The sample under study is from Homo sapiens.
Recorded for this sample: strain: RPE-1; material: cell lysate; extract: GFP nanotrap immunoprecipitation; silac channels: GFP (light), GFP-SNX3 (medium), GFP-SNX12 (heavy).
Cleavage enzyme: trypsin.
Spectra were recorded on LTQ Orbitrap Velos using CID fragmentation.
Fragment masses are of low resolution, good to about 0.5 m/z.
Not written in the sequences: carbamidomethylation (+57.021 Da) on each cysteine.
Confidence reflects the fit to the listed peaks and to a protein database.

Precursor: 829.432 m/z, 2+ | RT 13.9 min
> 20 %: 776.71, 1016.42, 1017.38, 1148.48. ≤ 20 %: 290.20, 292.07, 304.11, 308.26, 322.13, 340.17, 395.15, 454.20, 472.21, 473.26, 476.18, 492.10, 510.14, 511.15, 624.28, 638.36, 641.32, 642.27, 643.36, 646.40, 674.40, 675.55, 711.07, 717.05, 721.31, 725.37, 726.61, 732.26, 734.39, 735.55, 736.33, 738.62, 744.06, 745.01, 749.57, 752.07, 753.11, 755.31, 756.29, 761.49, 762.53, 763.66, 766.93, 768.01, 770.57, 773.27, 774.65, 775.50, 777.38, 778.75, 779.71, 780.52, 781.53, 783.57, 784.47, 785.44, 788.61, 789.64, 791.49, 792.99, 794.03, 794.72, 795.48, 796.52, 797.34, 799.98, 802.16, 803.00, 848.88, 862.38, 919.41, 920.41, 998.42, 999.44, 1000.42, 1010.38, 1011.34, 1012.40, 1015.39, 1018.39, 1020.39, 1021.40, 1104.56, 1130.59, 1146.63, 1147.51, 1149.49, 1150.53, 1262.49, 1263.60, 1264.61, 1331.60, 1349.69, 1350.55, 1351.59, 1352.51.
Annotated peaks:
1016.42: y10
1017.38: y10 isotope
1148.48: y11
744.06: y14 2+
735.55: y14-H2O 2+
510.14: b5
1149.49: y11 isotope
1350.55: y13
1263.60: y12
919.41: y9
1351.59: y13 isotope
642.27: b6
511.15: b5 isotope
999.44: y10-NH3
492.10: b5-H2O
721.31: b7-H2O
1264.61: y12 isotope
395.15: b4
674.40: y6
624.28: b6-H2O
998.42: y10-H2O
643.36: b6 isotope
862.38: y8
920.41: y9 isotope
1000.42: y10-NH3 isotope
1130.59: y11-H2O
Candidate peptides: {"VAHSDK[Label:2H(4)]PGSTSTASFR[Label:13C(6)]": 0.99}
PTMs: a SILAC label on K6 and a heavy SILAC label on R16
Elemental formula: C63[13C]6H106[2H]4N22O25
Cleavages seen: 8 of 15
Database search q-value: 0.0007
Protein match: Vesicle-associated membrane protein-associated protein A (VAPA, Q9P0L0)
Protein positions: 206-221
Measured neutral mass: 1656.849 Da
Order not shown by the fragments: V1-A2, S9-T10, S11-R16